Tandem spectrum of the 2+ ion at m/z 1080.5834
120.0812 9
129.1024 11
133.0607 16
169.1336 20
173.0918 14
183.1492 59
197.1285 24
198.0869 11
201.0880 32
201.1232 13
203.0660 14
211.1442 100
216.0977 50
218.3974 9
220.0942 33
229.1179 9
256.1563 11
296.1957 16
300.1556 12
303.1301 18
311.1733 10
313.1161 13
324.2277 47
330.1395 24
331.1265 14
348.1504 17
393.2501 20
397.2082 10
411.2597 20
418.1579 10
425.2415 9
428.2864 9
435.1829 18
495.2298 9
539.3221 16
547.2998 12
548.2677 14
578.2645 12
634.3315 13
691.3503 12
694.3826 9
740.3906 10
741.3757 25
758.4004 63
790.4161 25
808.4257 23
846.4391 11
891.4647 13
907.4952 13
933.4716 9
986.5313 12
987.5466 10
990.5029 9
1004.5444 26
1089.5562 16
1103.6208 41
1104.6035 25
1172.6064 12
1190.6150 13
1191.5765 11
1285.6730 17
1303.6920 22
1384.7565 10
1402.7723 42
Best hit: EAVPVVGGHSGVTIVPLLSQSN
Probability correct: 0.99
Mods: none | Elemental formula: C95H158N26O31 | Monoisotopic mass: 2159.1586 Da | Precursor mass error: -3.0 ppm | Matched intensity: 49% | Observed mass: 2159.152 Da | Specificity: one end was not made by the enzyme | Residues whose order the peaks leave open: E1-A2, V5-H9, P16-L17
What each peak is: 758.4004: y7; 324.2277: int. PLL; 1402.7723: b15; 220.0942: y2; 201.0880: b2; 741.3757: y7-NH3; 330.1395: y3-H2O; 1303.6920: b14; 411.2597: int. TIVP; 435.1829: y4; 303.1301: int. SQS; 348.1504: y3; 1285.6730: b14-H2O; 296.1957: int. VPV; 539.3221: int. PLLSQ; 1089.5562: b12; 133.0607: y1; 331.1265: y3-NH3; 203.0660: y2-NH3; 173.0918: a2; 548.2677: y5; 1190.6150: b13; 300.1556: b3; 1172.6064: b13-H2O; 547.2998: int. PVVGGH; 846.4391: b9; 418.1579: y4-NH3; 397.2082: b4; 1384.7565: b15-H2O; 740.3906: y7-H2O; 933.4716: b10; 990.5029: b11

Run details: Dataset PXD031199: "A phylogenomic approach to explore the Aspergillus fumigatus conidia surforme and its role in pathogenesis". Experimental condition: material: conidial surface peptides (trypsin shaving); medium: potato dextrose agar. Protease for the digest: trypsin. Mass spectrometer used: Q Exactive HF.